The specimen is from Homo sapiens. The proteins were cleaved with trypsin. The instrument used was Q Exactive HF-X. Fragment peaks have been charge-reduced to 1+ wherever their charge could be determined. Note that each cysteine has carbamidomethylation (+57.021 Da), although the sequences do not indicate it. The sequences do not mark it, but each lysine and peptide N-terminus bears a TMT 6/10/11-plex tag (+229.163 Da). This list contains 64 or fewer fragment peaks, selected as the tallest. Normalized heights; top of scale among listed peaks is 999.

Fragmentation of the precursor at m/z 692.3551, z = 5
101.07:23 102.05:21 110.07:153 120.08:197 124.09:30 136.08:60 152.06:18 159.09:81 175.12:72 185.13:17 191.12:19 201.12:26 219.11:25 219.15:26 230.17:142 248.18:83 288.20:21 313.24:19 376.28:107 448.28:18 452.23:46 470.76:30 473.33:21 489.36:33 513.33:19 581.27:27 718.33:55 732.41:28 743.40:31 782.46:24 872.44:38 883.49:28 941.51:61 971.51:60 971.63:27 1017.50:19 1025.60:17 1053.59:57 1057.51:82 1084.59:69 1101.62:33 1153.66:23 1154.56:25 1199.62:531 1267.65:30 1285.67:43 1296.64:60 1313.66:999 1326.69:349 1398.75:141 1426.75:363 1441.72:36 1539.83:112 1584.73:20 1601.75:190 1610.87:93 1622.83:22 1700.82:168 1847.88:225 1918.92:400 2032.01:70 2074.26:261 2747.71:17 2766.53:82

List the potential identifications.
QNRDEVLDNLLAFVCDIRPEIHENYR
Match confidence: 0.99

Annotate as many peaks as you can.
1313.66: b9+ | 1199.62: b8+ | 1918.92: y15+ | 1426.75: b10+ | 1326.69: y10+ | 1847.88: y14+ | 120.08: imm. F | 1601.75: y12+ | 1700.82: y13+ | 110.07: imm. H | 230.17: intact tag | 1398.75: a10+ | 1539.83: b11+ | 1610.87: b12+ | 1057.51: y8+ | 175.12: y1+ | 2032.01: y16+ | 1084.59: b7+ | 1296.64: b9-NH3+ | 971.51: b6+ | 136.08: imm. Y | 718.33: y5+ | 452.23: y3+ | 1285.67: a9+ | 872.44: b5+ | 1441.72: y11+ | 743.40: b4+ | 581.27: y4+ | 219.11: AF internal | 101.07: imm. Q | 102.05: imm. E | 1584.73: y12-NH3+ | 191.12: AF-CO internal | 185.13: LA internal

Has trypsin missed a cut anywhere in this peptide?
Uncut after R3; total 1.

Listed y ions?
y1, y3, y4, y5, y8, y10, y11, y12, y13, y14, y15 and y16.

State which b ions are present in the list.
b4, b5, b6, b7, b8, b9, b10, b11 and b12.